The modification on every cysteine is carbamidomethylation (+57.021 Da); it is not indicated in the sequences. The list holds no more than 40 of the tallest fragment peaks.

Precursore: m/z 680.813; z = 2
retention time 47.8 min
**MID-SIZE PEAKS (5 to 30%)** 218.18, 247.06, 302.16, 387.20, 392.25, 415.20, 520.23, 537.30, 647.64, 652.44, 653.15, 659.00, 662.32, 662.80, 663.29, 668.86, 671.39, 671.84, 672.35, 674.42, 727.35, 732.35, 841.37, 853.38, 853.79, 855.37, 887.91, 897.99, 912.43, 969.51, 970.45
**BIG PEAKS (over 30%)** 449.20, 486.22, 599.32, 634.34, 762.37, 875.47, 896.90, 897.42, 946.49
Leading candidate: DADIAIQNAGGCR
Reliability: 0.99
PTMs: only the fixed ones; Calculated monoisotopic mass: 1359.6201 Da; Matched intensity: 53%; Bond coverage: 8 of 12; Protein match: 5'-nucleotidase (AB1Y20_008254, A0AB34IWM6)
Marked peaks:
m/z 392.25: y3
m/z 449.20: y4
m/z 520.23: y5
m/z 634.34: y6
m/z 762.37: y7
m/z 875.47: y8
m/z 946.49: y9
m/z 302.16: b3
m/z 415.20: b4
m/z 486.22: b5
m/z 599.32: b6
m/z 727.35: b7
m/z 841.37: b8
m/z 912.43: b9
m/z 969.51: b10
m/z 387.20: a4
m/z 671.84: p-18^2
m/z 970.45: b10 iso1

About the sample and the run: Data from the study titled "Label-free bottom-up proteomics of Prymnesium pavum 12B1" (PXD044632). Source species: Prymnesium parvum. Enzyme used for proteolysis: trypsin. Setup: Orbitrap Fusion, CID. Fragments were measured at unit resolution, so match them within 0.5 m/z.